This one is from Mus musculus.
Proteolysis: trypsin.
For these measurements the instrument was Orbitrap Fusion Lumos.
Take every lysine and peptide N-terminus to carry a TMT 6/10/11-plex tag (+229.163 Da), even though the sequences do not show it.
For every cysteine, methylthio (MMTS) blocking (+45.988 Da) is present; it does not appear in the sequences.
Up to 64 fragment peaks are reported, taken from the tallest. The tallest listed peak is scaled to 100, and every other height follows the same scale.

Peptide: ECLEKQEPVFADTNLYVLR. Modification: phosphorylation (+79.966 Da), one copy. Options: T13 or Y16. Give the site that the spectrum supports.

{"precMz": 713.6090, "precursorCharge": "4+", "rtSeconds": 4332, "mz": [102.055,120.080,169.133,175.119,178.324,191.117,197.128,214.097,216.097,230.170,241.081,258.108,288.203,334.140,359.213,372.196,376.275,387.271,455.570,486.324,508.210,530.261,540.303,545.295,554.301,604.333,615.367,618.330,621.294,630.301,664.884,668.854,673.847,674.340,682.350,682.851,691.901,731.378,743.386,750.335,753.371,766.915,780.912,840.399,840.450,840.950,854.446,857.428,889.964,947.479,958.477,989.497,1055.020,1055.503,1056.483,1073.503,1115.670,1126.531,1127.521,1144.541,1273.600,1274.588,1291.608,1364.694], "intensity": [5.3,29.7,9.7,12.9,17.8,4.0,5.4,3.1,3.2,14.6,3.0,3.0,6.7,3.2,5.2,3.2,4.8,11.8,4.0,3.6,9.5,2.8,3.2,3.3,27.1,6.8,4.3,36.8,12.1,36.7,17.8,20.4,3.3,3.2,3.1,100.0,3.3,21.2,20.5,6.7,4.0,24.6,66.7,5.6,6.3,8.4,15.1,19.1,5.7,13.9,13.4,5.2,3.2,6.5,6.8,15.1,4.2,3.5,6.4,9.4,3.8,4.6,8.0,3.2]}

The modification is located at Y16, i.e. ECLEKQEPVFADTNLY[+79.9663]VLR. y4 at 630.301, y5 at 743.386 and y6 at 857.428 can be explained by Y16 but not by T13.

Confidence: 0.99
Fragment assignments: 175.119 y1 | 288.203 y2 | 387.271 y3 | 630.301 y4 | 743.386 y5 | 372.196 y5++ | 857.428 y6 | 958.477 y7 | 1073.503 y8 | 1144.541 y9 | 1291.608 y10 | 359.213 b1 | 508.210 b2 | 621.294 b3 | 750.335 b4 | 554.301 b5++ | 618.330 b6++ | 1364.694 b7 | 682.851 b7++ | 731.378 b8++ | 780.912 b9++ | 854.446 b10++ | 889.964 b11++ | 947.479 b12++ | 1055.020 b14++ | 840.399 y6-NH3 | 1056.483 y8-NH3 | 1126.531 y9-H2O | 1127.521 y9-NH3 | 1273.600 y10-H2O | 1274.588 y10-NH3 | 545.295 b5-H2O++ | 673.847 b7-H2O++ | 674.340 b7-NH3++ | 989.497 b13-NH3++ | 169.133 int(PV-CO) | 197.128 int(PV) | 216.097 int(TN) | 258.108 int(QE) | 334.140 int(FAD) | 486.324 int(KQ) | 530.261 int(PVFAD) | 615.367 int(EKQ) | 102.055 imm(E) | 120.080 imm(F) | 230.170 cleaved tag